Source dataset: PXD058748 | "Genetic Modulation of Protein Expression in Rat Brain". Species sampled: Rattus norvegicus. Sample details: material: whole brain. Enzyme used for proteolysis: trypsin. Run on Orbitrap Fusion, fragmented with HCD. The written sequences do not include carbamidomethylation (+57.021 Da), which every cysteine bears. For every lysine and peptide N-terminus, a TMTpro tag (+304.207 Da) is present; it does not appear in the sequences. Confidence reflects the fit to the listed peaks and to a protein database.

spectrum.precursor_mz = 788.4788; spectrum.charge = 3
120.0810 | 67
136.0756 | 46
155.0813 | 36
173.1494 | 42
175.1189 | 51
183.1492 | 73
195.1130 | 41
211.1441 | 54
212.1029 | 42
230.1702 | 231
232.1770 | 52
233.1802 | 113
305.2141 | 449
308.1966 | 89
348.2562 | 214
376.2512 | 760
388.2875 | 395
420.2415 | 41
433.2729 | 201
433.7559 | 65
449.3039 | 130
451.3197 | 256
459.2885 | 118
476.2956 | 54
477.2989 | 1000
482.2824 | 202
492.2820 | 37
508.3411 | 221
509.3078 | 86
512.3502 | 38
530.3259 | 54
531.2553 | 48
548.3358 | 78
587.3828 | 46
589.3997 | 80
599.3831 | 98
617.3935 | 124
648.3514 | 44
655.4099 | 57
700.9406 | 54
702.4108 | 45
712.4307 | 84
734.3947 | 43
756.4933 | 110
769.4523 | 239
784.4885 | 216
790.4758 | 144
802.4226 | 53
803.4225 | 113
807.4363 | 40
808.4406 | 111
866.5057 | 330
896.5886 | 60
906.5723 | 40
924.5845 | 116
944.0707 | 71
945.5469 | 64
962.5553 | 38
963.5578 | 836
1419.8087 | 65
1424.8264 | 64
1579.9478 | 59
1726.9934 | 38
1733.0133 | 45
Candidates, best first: {"ATPPIPSKPPGGFGK": "firm"}
Modified residues: only the fixed ones
Chemical formula: C92[13C]21H182N20[15N]6O27
Calculated mass: 2362.4194 Da
Precursor error: -2.1 ppm
Backbone bonds with an ion: 10 of 14
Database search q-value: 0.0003
Neutral mass: 2362.415 Da
Order taken from the database: P3-I5, P6-K8
Ions assigned:
- imm(F), 120.0810
- int. PG, 155.0813
- int. PI-CO, 183.1492
- int. PP, 195.1130
- int. PI, 211.1441
- int. PGG, 212.1029
- intact tag, 305.2141
- int. PPI, 308.1966
- a_1, 348.2562
- b_1, 376.2512
- y_6++, 433.7559
- a_2, 449.3039
- y_1, 451.3197
- b_2-H2O, 459.2885
- b_2, 477.2989
- y_7++, 482.2824
- int. PPIPS, 492.2820
- y_2, 508.3411
- int. PSK-H2O, 599.3831
- int. PSK, 617.3935
- y_3, 655.4099
- b_8++, 700.9406
- y_4, 712.4307
- a_5, 756.4933
- y_5, 769.4523
- b_5, 784.4885
- y_10++, 790.4758
- y_6, 866.5057
- int. PPIPSK, 924.5845
- y_13++, 944.0707
- y_7, 963.5578
- y_10, 1579.9478